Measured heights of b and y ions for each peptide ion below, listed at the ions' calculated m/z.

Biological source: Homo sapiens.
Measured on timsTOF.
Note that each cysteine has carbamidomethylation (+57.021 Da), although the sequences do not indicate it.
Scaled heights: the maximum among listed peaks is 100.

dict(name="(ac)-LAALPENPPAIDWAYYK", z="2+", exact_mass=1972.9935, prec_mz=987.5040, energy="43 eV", peaks=[(227.139, 25, "b2"), (298.176, 100, "b3"), (310.176, 11, "y2"), (411.260, 36, "b4"), (544.277, 32, "y4"), (637.356, 16, "b6"), (730.356, 22, "y5"), (751.398, 30, "b7"), (845.383, 32, "y6"), (848.451, 11, "b8"), (958.467, 11, "y7"), (1029.504, 10, "y8"), (1126.557, 20, "y9"), (1129.625, 21, "b11"), (1223.609, 39, "y10"), (1337.652, 15, "y11"), (1466.695, 13, "y12"), (1563.748, 17, "y13")])

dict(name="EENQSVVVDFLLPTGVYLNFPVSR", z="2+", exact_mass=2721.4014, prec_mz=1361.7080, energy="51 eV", peaks=[(262.151, 100, "y2"), (361.219, 71, "y3"), (458.272, 61, "y4"), (605.341, 61, "y5"), (687.294, 68, "b6"), (719.383, 96, "y6"), (786.363, 67, "b7"), (995.531, 59, "y8"), (1000.458, 72, "b9"), (1260.611, 70, "b11"), (1349.721, 39, "y12"), (1373.695, 94, "b12")])

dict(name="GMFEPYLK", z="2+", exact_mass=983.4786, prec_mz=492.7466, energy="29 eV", peaks=[(260.197, 28, "y2"), (336.138, 56, "b3"), (423.260, 45, "y3"), (520.313, 100, "y4"), (649.356, 39, "y5"), (796.424, 35, "y6")])

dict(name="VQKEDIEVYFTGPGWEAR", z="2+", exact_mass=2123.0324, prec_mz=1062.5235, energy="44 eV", peaks=[(375.199, 48, "y3"), (600.299, 30, "b5"), (713.383, 61, "b6"), (715.352, 100, "y6"), (772.374, 26, "y7"), (842.425, 43, "b7"), (873.421, 34, "y8"), (941.494, 45, "b8"), (1020.490, 26, "y9"), (1104.557, 42, "b9"), (1183.553, 24, "y10"), (1251.626, 34, "b10"), (1411.664, 18, "y12")])

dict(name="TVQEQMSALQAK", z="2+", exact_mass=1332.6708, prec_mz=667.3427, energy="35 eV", peaks=[(329.182, 33, "b3"), (346.208, 59, "y3"), (458.225, 41, "b4"), (459.293, 41, "y4"), (530.330, 20, "y5"), (586.283, 23, "b5"), (617.362, 59, "y6"), (717.324, 38, "b6"), (748.402, 100, "y7"), (875.393, 12, "b8"), (876.461, 28, "y8"), (988.477, 21, "b9"), (1005.503, 49, "y9"), (1116.535, 63, "b10"), (1133.562, 30, "y10")])

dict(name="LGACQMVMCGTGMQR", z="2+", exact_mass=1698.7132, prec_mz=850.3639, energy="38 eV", peaks=[(242.150, 100, "b3"), (303.178, 44, "y2"), (402.181, 28, "b4"), (434.218, 31, "y3"), (491.239, 52, "y4"), (530.239, 65, "b5"), (592.287, 22, "y5"), (649.309, 77, "y6"), (661.280, 29, "b6"), (760.348, 24, "b7"), (809.339, 71, "y7"), (891.389, 73, "b8"), (940.380, 88, "y8"), (1039.448, 50, "y9"), (1051.419, 48, "b9"), (1108.441, 33, "b10"), (1170.489, 81, "y10"), (1209.488, 31, "b11"), (1266.510, 31, "b12"), (1298.547, 29, "y11"), (1397.550, 43, "b13"), (1525.609, 24, "b14")])